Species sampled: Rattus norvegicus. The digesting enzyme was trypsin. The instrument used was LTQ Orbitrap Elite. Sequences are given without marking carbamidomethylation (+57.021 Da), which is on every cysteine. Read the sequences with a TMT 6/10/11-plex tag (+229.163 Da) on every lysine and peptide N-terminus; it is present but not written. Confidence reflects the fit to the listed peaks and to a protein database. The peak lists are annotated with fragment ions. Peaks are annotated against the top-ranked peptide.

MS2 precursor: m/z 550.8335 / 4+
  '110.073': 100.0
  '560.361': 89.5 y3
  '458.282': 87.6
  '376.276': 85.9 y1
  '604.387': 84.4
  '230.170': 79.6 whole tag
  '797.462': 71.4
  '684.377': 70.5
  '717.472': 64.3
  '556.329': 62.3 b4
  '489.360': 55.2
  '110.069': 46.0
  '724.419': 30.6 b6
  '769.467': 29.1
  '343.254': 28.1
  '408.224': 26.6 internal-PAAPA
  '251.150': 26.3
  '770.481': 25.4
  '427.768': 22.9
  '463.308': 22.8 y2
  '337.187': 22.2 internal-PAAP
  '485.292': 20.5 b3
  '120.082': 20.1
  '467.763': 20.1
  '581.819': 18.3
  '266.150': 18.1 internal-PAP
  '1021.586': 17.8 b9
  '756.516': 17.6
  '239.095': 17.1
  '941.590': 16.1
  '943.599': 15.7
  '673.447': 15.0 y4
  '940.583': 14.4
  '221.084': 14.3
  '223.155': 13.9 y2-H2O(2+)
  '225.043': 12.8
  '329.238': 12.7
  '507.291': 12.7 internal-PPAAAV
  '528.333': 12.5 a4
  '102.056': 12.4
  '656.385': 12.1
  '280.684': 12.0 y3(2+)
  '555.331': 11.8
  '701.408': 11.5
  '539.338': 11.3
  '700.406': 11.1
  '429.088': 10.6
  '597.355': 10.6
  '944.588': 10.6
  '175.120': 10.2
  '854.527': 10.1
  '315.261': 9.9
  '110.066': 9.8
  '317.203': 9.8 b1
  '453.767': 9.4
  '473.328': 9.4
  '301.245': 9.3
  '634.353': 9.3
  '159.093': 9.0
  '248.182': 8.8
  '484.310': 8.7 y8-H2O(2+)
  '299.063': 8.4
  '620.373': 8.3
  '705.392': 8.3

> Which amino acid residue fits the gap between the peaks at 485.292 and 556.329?
Observed difference: 71.037. Matching residue: alanine (A). Residue mass: 71.037.

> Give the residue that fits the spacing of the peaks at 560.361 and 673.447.
The spacing comes out at 113.086. That corresponds to leucine or isoleucine (L/I), residue mass 113.084.

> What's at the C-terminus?
Lysine, symbol K.

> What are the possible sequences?
SPAAPAPSLPPAAAVLPSK
How sure: 99%
Competing matches: none